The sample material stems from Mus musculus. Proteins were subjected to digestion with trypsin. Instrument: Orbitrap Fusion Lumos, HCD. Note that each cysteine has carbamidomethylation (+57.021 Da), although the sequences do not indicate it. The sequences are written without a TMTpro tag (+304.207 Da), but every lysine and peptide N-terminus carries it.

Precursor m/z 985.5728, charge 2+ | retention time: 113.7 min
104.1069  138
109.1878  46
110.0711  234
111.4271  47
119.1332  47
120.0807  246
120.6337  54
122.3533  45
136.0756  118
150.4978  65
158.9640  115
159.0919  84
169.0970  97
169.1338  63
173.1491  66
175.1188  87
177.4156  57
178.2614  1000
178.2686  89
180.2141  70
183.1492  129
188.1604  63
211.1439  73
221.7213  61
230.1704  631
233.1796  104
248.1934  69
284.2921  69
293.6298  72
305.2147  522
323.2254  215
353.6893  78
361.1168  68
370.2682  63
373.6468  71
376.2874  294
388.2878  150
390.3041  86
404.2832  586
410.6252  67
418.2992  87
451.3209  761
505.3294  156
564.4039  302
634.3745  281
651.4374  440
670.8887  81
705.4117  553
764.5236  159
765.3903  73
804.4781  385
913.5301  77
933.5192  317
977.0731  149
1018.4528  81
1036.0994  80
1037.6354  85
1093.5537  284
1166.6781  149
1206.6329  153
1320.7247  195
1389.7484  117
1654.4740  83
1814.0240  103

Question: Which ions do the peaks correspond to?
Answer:
y1	451.3209
y2	564.4039
y3	651.4374
y4	764.5236
y6	1037.6354
y7	1166.6781
b1	404.2832
b2	505.3294
b3	634.3745
b4	705.4117
b5	804.4781
b6	933.5192
b7	1093.5537
b8	1206.6329
a1	376.2874
prec-NH3++	977.0731
cleaved tag	305.2147

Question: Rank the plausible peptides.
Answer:
1. VTEAVECLLSLK, 0.90

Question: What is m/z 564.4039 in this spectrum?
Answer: The identity of the m/z 564.4039 peak is y2: the last 2 residues (LK), charge 1+.